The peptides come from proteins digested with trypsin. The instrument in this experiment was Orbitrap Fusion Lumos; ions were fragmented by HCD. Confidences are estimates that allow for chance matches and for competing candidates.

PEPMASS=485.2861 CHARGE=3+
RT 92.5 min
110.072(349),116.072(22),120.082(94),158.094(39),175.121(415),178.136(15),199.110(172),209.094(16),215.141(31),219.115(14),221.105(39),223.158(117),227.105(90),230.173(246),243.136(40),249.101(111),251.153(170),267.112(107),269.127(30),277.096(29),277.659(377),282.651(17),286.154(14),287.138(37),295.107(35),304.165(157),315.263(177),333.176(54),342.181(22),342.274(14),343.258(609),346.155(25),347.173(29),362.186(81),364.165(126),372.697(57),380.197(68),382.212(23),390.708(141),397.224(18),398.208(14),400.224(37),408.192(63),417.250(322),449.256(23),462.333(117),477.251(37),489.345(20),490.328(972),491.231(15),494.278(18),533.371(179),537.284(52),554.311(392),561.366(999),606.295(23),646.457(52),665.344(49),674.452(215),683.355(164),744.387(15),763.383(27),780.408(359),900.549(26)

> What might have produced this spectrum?
(tmt)-LFALPEHLER [0.99]

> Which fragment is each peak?
110.072 imm(H), 120.082 imm(F), 158.094 y1-NH3+, 175.121 y1+, 199.110 int PE-CO, 209.094 int PE-H2O, 215.141 int LE-CO, 219.115 int FA, 223.158 int HL-CO, 227.105 int PE, 230.173 intact tag, 243.136 int LE, 249.101 int EH-H2O, 251.153 int HL, 267.112 int EH, 277.659 y4++, 286.154 y2-H2O+, 287.138 y2-NH3+, 304.165 y2+, 315.263 a1+, 333.176 y5-H2O++, 342.181 y5++, 343.258 b1+, 346.155 int PEH-H2O, 362.186 int EHL-H2O, 364.165 int PEH, 380.197 int EHL, 390.708 y6++, 400.224 y3-NH3+, 417.250 y3+, 462.333 a2+, 477.251 int LPEH, 490.328 b2+, 533.371 a3+, 537.284 y4-NH3+, 554.311 y4+, 561.366 b3+, 606.295 int PEHLE, 646.457 a4+, 665.344 y5-H2O+, 674.452 b4+, 683.355 y5+, 763.383 y6-NH3+, 780.408 y6+, 900.549 b6+